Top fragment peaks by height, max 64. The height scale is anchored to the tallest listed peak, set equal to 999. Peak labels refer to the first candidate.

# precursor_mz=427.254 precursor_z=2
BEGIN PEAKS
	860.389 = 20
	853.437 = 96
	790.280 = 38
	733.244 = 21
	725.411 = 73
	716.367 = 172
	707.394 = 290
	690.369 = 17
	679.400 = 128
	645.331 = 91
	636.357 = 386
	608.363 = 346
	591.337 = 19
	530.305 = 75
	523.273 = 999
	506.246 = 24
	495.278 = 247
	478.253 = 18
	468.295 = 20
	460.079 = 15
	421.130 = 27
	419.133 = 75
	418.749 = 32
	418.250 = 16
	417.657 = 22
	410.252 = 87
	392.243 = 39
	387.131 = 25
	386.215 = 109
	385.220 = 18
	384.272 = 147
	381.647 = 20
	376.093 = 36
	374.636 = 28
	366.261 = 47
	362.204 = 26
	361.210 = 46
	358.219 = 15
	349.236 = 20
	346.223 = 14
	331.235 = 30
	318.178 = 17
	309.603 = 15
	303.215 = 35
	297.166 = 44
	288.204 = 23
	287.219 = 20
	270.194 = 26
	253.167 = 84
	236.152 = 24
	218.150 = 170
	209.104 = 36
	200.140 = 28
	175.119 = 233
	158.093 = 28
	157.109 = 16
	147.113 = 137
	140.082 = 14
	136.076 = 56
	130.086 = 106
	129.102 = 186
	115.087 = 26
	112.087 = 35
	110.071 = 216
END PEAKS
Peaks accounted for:
y1 +K: 147.113
y2 +A: 218.150
y3 +L: 331.235
y4 +H: 468.295
b3 +RTQ: 386.215
b4 +H: 523.273
b5 +L: 636.357
b6 +A: 707.394
y1-H2O: 129.102
y1-NH3: 130.086
y2-H2O: 200.140
b4-NH3: 506.246
b6-NH3: 690.369
a3: 358.219
a4: 495.278
a5: 608.363
a6: 679.400
p-H2O(2+): 418.250
immonium H: 110.071
immonium R-NH3: 112.087
Call: RTQHLAK
Confidence in the match: 0.95
Mods: none
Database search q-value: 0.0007
Precursor neutral mass: 852.493 Da
Stretches of unproven order: R1-Q3

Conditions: Digestion protease: trypsin. Spectra were acquired on Orbitrap Exploris 480.